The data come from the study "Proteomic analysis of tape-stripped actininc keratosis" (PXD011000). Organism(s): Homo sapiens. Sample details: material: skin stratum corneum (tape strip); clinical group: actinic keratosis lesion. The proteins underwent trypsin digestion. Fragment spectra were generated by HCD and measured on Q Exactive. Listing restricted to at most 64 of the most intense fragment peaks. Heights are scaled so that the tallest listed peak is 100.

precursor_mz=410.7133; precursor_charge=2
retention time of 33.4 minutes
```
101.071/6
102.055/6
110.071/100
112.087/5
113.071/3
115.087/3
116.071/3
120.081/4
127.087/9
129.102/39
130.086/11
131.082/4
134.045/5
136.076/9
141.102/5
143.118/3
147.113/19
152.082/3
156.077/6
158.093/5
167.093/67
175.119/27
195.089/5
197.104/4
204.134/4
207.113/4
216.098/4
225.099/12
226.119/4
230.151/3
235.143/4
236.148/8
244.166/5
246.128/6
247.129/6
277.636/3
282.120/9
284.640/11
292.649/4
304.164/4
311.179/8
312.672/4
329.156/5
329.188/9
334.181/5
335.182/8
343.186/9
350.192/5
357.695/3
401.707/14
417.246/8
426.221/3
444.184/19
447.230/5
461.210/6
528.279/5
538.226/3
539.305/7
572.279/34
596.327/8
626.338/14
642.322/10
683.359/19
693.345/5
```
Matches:
- HSGIGH[+57.0215]R	uncertain
Measured neutral mass: 819.412 Da
Fragment assignments: [(110.071, "imm. H"), (112.087, "imm. R-NH3"), (158.093, "y1-NH3"), (175.119, "y1"), (197.104, "a2"), (225.099, "b2"), (282.120, "b3"), (401.707, "precursor-H2O^2+"), (426.221, "y3"), (539.305, "y4"), (596.327, "y5"), (683.359, "y6")]